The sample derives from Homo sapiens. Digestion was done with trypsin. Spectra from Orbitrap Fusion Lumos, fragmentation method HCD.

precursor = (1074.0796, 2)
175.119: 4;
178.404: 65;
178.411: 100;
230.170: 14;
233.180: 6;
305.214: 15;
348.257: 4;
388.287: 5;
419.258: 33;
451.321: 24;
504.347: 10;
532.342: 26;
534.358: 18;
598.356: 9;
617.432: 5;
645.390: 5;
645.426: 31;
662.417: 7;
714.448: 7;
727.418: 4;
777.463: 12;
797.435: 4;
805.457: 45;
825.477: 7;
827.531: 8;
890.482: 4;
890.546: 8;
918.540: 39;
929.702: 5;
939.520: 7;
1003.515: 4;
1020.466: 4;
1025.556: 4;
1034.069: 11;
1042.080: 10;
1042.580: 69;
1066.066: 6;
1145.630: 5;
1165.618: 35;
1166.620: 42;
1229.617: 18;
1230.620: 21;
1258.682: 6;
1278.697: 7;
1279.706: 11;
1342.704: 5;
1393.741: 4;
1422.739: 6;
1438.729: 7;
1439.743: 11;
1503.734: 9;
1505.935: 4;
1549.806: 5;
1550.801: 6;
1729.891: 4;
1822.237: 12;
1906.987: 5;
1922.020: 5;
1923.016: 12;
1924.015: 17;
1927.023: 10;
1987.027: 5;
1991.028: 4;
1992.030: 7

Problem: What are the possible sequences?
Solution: [+304.2071]-NLLC[+57.0215]LPENYQM[+15.9949]K[+304.2071] (99%)

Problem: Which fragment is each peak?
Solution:
m/z 305.21: tag ion
m/z 419.26: b1
m/z 451.32: y1
m/z 504.35: a2
m/z 532.34: b2
m/z 534.36: y2-CH4SO
m/z 598.36: y2
m/z 617.43: a3
m/z 645.43: b3
m/z 662.42: y3-CH4SO
m/z 777.46: a4
m/z 805.46: b4
m/z 825.48: y4-CH4SO
m/z 890.55: a5
m/z 918.54: b5
m/z 939.52: y5-CH4SO
m/z 1003.52: y5
m/z 1042.08: p-CH4SO++
m/z 1165.62: y7-CH4SO
m/z 1166.62: y7-CH4SO 13C
m/z 1229.62: y7
m/z 1230.62: y7 13C
m/z 1258.68: b8
m/z 1278.70: y8-CH4SO
m/z 1279.71: y8-CH4SO 13C
m/z 1342.70: y8
m/z 1438.73: y9-CH4SO
m/z 1549.81: b10
m/z 1550.80: b10 13C

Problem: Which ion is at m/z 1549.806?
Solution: Identity of m/z 1549.806: b10 - the first 10 residues (NLLCLPENYQ), charge 1+.

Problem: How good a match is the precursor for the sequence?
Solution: The theoretical m/z is 1074.0779, which gives an error of +1.6 ppm.

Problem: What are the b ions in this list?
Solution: b1, b2, b3, b4, b5, b8 and b10.

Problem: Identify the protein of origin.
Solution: N-alpha-acetyltransferase 10 (NAA10, P41227), residues 18 to 29 (other genes whose proteins hold it: 1).